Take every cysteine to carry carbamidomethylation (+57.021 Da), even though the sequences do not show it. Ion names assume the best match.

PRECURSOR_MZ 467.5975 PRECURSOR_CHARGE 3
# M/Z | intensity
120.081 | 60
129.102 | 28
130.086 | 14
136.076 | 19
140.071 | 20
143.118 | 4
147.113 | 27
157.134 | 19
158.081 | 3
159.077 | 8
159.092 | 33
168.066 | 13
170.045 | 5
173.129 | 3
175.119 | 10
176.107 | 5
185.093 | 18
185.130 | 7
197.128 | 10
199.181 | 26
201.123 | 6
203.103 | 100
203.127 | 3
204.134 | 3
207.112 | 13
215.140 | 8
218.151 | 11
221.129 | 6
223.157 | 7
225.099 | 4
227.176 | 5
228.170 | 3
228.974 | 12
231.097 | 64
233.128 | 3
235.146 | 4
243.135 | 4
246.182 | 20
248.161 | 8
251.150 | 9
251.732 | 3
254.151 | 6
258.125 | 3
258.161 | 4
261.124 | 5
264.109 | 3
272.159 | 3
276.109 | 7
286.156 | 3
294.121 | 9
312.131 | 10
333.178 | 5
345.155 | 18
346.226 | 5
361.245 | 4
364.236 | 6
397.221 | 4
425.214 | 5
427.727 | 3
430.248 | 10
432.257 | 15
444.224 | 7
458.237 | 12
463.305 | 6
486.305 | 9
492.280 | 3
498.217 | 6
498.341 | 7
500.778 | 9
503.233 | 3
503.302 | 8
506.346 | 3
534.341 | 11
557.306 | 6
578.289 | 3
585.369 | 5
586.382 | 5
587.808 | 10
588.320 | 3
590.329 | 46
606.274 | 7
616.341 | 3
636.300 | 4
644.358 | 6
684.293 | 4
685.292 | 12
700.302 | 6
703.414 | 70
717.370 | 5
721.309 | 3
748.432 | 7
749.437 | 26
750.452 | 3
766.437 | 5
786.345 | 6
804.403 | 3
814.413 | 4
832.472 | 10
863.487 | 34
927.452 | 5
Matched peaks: 147.113 y1, 248.161 y2, 361.245 y3, 766.437 y6, 863.487 y7, 500.778 y8^2+, 587.808 y10^2+, 644.358 y11^2+, 227.176 b2, 129.102 y1-H2O, 130.086 y1-NH3, 585.369 y5-H2O, 748.432 y6-H2O, 199.181 a2, 136.076 Y immonium
Matches:
#1 LLSSHPYIELTK	very strong, 99%
Elemental formula: C65H105N15O19
Theoretical neutral mass: 1399.7711 Da
Error: -0.3 ppm
Intensity explained: 18%
Bonds covered: 8 of 11
Measured neutral mass: 1399.771 Da

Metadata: Sample details: organism: Metallosphaera javensis; material: whole cells; treatment: none (host monoculture). Proteins were subjected to digestion with trypsin. Acquisition details: instrument Orbitrap Exploris 480, fragmentation HCD.